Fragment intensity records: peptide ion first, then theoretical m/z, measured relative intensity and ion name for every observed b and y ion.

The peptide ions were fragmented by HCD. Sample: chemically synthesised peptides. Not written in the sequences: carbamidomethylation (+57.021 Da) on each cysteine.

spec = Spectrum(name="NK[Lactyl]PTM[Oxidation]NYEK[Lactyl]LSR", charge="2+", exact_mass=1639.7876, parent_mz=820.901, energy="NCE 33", mz=[175.119,262.151,315.166,375.235,412.219,575.351,615.295,663.822,704.394,867.457,981.500,1128.535,1229.583,1326.636], intensity=[33,25,100,17,8,24,7,44,29,28,36,18,21,99], annotation=["y1+","y2+","b2+","y3+","b3+","y4+","y9++","y10++","y5+","y6+","y7+","y8+","y9+","y10+"])

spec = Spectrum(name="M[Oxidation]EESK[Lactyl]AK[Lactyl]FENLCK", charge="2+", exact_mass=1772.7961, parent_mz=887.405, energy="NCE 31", mz=[147.113,277.085,307.143,406.128,493.160,505.752,620.774,663.313,684.845,693.276,734.337,764.313,813.888,964.429,1111.498,1240.540,1354.583,1467.667,1497.725], intensity=[25,100,1,90,19,17,1,1,1,9,2,12,1,8,1,1,1,1,1], annotation=["y1+","b2+","y2+","b3+","b4+","y7++","b9++","y5+","y10++","b5+","b11++","b6+","y12++","b7+","b8+","b9+","b10+","b11+","y11+"])

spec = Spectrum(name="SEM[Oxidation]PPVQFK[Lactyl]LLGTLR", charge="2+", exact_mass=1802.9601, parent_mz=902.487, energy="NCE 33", mz=[175.119,217.082,288.203,364.117,389.251,446.272,461.170,558.223,559.356,657.291,672.406,672.440,720.932,785.350,794.450,815.431,872.556,932.418,1019.625,1147.683,1246.752,1343.805,1440.857], intensity=[10,12,3,10,3,14,1,1,7,1,3,6,100,1,1,3,11,1,20,24,7,32,54], annotation=["y1+","b2+","y2+","b3+","y3+","y4+","b4+","b5+","y5+","b6+","y11++","y6+","y12++","b7+","y13++","b14++","y7+","b8+","y8+","y9+","y10+","y11+","y12+"])

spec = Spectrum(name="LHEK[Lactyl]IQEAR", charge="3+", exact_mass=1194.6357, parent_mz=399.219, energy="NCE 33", mz=[175.119,246.156,251.150,252.132,290.658,347.200,375.199,380.193,503.257,580.309,616.341,693.393], intensity=[51,77,100,1,8,1,57,100,68,73,6,8], annotation=["y1+","y2+","b2+","y4++","b4++","b5++","y3+","b3+","y4+","b4+","y5+","b5+"])

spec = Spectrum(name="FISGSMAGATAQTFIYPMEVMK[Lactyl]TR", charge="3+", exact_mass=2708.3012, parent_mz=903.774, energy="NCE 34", mz=[175.119,261.160,276.167,348.192,476.283,532.267,607.323,613.799,623.286,706.392,835.434,966.475,1063.527,1226.591,1339.675], intensity=[28,13,4,5,6,14,8,6,5,12,15,15,100,43,12], annotation=["y1+","b2+","y2+","b3+","y3+","y8++","y4+","y9++","b6+","y5+","y6+","y7+","y8+","y9+","y10+"])

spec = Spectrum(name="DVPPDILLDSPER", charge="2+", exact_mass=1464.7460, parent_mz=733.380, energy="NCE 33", mz=[175.119,312.155,401.214,488.246,577.806,603.273,626.333,716.357,829.441,942.525,1057.552,1065.546,1154.605,1251.658], intensity=[14,3,4,17,12,8,100,10,13,7,6,3,23,8], annotation=["y1+","b3+","y3+","y4+","y10++","y5+","y11++","y6+","y7+","y8+","y9+","b10+","y10+","y11+"])

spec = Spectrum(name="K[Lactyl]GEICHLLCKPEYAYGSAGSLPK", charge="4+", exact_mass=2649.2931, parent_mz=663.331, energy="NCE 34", mz=[147.113,244.166,258.145,387.187,501.303,664.340,716.394,879.457,950.494,1339.653], intensity=[59,100,26,24,29,18,67,29,23,20], annotation=["y1+","y2+","b2+","b3+","y5+","y18+++","y8+","y9+","y10+","y13+"])

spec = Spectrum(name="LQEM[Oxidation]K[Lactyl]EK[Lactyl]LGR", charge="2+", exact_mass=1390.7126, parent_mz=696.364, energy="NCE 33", mz=[175.119,232.140,242.150,345.224,371.193,437.753,511.271,518.228,545.341,575.792,639.822,674.383,847.387,874.499,1021.535,1047.503,1150.577,1160.587,1278.636], intensity=[31,75,62,47,18,5,7,5,62,2,5,61,4,73,43,6,100,3,7], annotation=["y1+","y2+","b2+","y3+","b3+","y6++","y7++","b4+","y4+","y8++","y9++","y5+","b6+","y6+","y7+","b7+","y8+","b8+","y9+"])

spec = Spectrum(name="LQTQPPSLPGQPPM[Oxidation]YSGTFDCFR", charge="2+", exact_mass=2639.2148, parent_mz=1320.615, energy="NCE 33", mz=[175.119,242.150,322.187,343.198,471.256,568.309,752.394,865.478,1147.611], intensity=[23,100,6,30,10,6,6,43,9], annotation=["y1+","b2+","y2+","b3+","b4+","b5+","b7+","b8+","b11+"])

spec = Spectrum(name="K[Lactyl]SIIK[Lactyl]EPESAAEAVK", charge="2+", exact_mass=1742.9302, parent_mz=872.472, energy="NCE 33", mz=[147.113,246.181,288.155,317.218,401.239,446.261,514.324,517.298,588.335,675.367,714.440,804.410,843.482,901.463,1030.505,1230.621,1343.705,1456.789,1543.821], intensity=[8,4,37,6,81,9,21,9,6,12,4,3,4,100,43,52,32,9,6], annotation=["y1+","y2+","b2+","y3+","b3+","y4+","b4+","y5+","y6+","y7+","b5+","y8+","b6+","y9+","y10+","y11+","y12+","y13+","y14+"])

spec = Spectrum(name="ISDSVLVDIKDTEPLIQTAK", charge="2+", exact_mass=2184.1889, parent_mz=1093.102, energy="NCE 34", mz=[147.113,201.123,218.150,316.150,319.198,403.182,447.256,502.251,560.340,615.335,714.403,770.477,829.430,1000.567,1115.594,1243.689,1356.773,1415.726,1471.800,1570.869,1683.953], intensity=[36,27,31,25,24,31,32,73,23,25,15,100,25,37,45,51,29,20,65,32,26], annotation=["y1+","b2+","y2+","b3+","y3+","b4+","y4+","b5+","y5+","b6+","b7+","y7+","b8+","y9+","y10+","y11+","y12+","b13+","y13+","y14+","y15+"])

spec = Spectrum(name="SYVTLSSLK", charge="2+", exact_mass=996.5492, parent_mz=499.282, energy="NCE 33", mz=[147.113,251.103,260.197,347.229,374.234,434.261,451.219,547.345,564.303,747.461], intensity=[27,18,2,41,21,99,13,100,1,77], annotation=["y1+","b2+","y2+","y3+","y7++","y4+","b4+","y5+","b5+","y7+"])

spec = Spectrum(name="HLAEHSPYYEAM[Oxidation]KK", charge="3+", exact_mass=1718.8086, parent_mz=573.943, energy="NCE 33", mz=[147.113,251.150,275.208,294.648,338.164,386.690,451.230,523.255,588.289,635.300,675.321,785.386,948.450,1045.502], intensity=[37,44,18,100,58,20,54,50,21,19,47,41,30,54], annotation=["y1+","b2+","y2+","b5++","b6++","b7++","b4+","y8++","b5+","y10++","b6+","y6+","y7+","y8+"])